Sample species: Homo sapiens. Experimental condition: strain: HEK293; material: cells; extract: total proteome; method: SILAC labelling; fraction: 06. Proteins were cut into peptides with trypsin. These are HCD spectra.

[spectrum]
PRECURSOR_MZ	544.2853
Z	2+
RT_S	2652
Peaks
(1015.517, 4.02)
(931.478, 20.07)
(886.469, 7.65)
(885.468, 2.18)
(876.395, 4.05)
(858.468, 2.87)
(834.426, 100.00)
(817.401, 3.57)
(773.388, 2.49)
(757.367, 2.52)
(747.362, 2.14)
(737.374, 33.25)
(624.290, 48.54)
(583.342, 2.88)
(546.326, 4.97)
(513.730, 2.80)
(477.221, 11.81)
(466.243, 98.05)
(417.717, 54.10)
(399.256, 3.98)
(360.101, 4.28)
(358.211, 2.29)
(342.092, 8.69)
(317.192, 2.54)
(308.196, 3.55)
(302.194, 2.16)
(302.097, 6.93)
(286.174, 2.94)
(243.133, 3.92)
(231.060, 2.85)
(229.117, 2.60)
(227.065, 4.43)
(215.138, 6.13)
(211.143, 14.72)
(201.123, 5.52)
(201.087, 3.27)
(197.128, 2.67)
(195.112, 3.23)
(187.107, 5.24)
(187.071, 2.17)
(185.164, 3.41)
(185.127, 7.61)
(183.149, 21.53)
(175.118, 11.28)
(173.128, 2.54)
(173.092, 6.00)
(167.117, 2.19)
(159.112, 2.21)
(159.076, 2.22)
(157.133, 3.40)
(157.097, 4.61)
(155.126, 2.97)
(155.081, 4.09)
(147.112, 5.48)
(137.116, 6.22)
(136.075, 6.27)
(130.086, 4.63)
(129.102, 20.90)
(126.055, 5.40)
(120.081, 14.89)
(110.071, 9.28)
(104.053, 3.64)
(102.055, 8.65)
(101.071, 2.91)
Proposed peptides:
1. GVPPLFC[Carbamidomethyl]AAR | 99%
PTMs: carbamidomethylation on C7
Elemental formula: C49H78N14O12S
Mass error: -7.7 ppm
Explained intensity: 71%
Cleavages seen: 7 of 9
Organism: Homo sapiens
Measured neutral mass: 1086.556 Da
Identified fragments: 120.081 (F immonium) | 129.102 (a2) | 157.097 (b2) | 167.117 (internal PP-CO) | 175.118 (y1) | 183.149 (internal PL-CO) | 195.112 (internal PP) | 197.128 (internal VP) | 211.143 (internal PL) | 308.196 (internal PPL) | 317.192 (y3) | 358.211 (internal PLF) | 417.717 (y7 2+) | 466.243 (y8 2+) | 477.221 (y4) | 624.290 (y5) | 737.374 (y6) | 817.401 (y7-NH3) | 834.426 (y7) | 931.478 (y8)